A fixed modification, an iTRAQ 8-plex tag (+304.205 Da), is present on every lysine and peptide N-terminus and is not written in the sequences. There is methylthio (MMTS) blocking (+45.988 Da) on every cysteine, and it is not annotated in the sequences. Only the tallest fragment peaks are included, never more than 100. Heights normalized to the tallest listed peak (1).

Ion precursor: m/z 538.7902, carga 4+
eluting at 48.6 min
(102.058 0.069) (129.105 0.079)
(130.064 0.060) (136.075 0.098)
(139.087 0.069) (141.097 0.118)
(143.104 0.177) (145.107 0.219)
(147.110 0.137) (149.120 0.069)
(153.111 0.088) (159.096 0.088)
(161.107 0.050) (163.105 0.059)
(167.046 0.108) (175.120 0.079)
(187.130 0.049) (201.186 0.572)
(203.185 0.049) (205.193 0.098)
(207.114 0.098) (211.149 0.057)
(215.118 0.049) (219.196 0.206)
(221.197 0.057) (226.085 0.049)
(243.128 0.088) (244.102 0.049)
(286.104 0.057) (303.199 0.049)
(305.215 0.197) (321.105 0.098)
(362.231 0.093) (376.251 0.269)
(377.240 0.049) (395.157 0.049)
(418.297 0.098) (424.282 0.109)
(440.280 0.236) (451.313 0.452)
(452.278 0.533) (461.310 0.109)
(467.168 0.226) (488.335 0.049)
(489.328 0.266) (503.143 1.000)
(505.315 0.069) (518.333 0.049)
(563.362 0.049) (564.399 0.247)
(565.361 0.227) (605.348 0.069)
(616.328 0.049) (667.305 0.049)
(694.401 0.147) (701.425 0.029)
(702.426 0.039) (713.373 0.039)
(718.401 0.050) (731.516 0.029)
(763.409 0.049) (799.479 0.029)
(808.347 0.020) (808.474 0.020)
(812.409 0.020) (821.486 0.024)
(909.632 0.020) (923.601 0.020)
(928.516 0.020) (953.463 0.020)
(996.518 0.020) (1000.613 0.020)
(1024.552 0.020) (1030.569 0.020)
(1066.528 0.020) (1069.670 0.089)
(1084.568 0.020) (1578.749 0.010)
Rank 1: FLESTDSFNNELK (prob. 0.99)
PTMs: only the fixed ones
Bonds covered: 5 of 12
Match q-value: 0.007
Protein match: SWI/SNF-related matrix-associated actin-dependent regulator of chromatin subfamily E member 1 (SMARCE1, Q969G3)
Residues: 259-271
Taxon: Homo sapiens
Peak assignments: [(424.282, "a1"), (451.313, "y1"), (452.278, "b1"), (564.399, "y2"), (565.361, "b2"), (694.401, "b3"), (1066.528, "b7-H2O")]

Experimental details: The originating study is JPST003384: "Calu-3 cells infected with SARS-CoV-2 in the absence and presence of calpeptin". The sample derives from Homo sapiens. Sample details: strain: Calu-3; material: cells. Digestion enzyme: trypsin. Spectra were acquired on TripleTOF 5600.